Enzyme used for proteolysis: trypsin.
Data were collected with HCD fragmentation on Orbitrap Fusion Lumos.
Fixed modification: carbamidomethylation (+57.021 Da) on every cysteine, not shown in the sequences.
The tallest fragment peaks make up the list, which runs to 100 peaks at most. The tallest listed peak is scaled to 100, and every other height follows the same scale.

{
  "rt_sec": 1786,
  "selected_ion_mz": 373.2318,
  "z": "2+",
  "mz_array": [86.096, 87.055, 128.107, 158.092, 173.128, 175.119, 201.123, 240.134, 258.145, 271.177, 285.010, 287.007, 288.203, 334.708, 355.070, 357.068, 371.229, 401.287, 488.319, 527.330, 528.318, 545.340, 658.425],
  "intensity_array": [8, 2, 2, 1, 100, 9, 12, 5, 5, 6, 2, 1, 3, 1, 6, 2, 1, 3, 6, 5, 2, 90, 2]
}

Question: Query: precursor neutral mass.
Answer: Using (m/z − 1.00728) × 2, the mass is 744.449 Da.

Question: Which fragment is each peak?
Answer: 175.12 y1, 288.20 y2, 401.29 y3, 488.32 y4, 545.34 y5, 658.43 y6, 201.12 b2, 258.15 b3, 158.09 y1-NH3, 271.18 y2-NH3, 527.33 y5-H2O, 528.32 y5-NH3, 240.13 b3-H2O, 173.13 a2, 371.23 int(LGSI), 86.10 imm. L/I

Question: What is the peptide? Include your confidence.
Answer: SLGSIIR
Probability correct: 0.99

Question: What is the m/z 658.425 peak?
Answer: The signal at m/z 658.425 is annotated y6: the last 6 residues (LGSIIR), charge 1+.